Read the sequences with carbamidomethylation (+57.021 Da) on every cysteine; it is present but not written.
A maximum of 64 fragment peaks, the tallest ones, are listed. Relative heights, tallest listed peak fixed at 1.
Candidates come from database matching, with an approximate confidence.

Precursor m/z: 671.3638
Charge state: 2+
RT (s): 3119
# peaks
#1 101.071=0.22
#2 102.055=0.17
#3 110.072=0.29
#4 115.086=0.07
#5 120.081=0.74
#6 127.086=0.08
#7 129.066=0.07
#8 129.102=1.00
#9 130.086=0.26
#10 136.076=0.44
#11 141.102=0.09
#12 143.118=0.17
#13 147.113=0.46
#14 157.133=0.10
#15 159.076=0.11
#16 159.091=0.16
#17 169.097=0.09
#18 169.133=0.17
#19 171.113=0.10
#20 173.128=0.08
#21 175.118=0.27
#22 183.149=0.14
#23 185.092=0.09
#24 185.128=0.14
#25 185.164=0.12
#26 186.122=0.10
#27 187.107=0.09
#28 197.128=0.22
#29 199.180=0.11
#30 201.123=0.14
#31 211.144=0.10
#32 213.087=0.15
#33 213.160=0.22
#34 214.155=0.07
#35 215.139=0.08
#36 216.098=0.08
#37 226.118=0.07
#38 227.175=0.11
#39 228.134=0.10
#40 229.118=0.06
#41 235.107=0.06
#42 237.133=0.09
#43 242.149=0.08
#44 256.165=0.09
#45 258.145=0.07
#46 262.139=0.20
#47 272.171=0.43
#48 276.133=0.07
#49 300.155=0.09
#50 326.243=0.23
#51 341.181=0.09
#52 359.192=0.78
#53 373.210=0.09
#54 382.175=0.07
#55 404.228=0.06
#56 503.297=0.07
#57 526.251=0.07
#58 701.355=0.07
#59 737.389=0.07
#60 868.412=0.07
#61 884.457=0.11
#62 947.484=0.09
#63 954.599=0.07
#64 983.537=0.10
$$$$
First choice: KGFAVSFFVPDK (prob. 0.99)
Formula: C66H96N14O16
Monoisotopic mass: 1340.7129 Da
Backbone bonds with an ion: 8 of 11
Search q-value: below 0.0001
Protein match: RNA helicase (PHATRDRAFT_17862, B7FQS8)
Residues: 473-484
Organism: Phaeodactylum tricornutum
Measured neutral mass: 1340.713 Da
Order taken from the database: K1-G2, F3-A4, S6-F7
Fragment ions:
147.11: y1+
262.14: y2+
359.19: y3+
186.12: b2+
404.23: b4+
503.30: b5+
737.39: b7+
884.46: b8+
983.54: b9+
129.10: y1-H2O+
130.09: y1-NH3+
341.18: y3-H2O+
169.10: b2-NH3+
258.15: internal-AVS
276.13: internal-GFA
382.18: internal-SFF
120.08: immonium F

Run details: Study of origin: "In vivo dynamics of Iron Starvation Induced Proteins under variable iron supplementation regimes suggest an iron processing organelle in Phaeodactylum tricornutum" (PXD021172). Species of origin: Phaeodactylum tricornutum. Conditions of this sample: material: cells. For digestion, trypsin was used. Tandem mass spectra were obtained on Q Exactive Plus.